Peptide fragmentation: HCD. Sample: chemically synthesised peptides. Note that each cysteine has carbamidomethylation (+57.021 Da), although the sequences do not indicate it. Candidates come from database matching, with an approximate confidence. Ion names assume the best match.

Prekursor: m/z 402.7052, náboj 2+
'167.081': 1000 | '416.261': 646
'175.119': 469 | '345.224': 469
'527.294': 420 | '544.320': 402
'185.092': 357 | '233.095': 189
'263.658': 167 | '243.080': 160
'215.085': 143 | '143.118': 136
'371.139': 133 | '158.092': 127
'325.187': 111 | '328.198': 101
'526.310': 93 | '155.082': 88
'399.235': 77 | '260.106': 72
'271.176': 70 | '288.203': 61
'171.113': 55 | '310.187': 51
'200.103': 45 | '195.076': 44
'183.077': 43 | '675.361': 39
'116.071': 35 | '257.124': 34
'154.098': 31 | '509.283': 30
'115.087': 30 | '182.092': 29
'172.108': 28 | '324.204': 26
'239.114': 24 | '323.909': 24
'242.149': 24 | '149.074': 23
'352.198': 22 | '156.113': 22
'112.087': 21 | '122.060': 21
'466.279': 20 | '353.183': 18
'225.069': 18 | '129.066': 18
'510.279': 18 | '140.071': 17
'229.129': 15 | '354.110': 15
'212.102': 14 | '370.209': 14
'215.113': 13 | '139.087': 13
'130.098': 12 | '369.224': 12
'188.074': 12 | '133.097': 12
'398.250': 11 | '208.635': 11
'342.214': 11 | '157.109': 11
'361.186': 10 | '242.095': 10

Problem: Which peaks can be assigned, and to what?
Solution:
imm R-NH3	112.09
int AG	129.07
int GI-CO	143.12
y1-H2O+	157.11
y1-NH3+	158.09
int GI	171.11
int QA-CO	172.11
y1+	175.12
int QA	200.10
y4++	208.64
a2+	233.10
int AGI	242.15
b2-H2O+	243.08
int QAG	257.12
int MQ	260.11
y2-NH3+	271.18
y2+	288.20
y3-NH3+	328.20
y3+	345.22
int QAGI	370.21
b3-H2O+	371.14
y4-H2O+	398.25
y4-NH3+	399.24
y4+	416.26
y5-NH3+	527.29
y5+	544.32
y6+	675.36

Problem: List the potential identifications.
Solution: EMQAGIR
Match confidence: confident
Other candidates: none found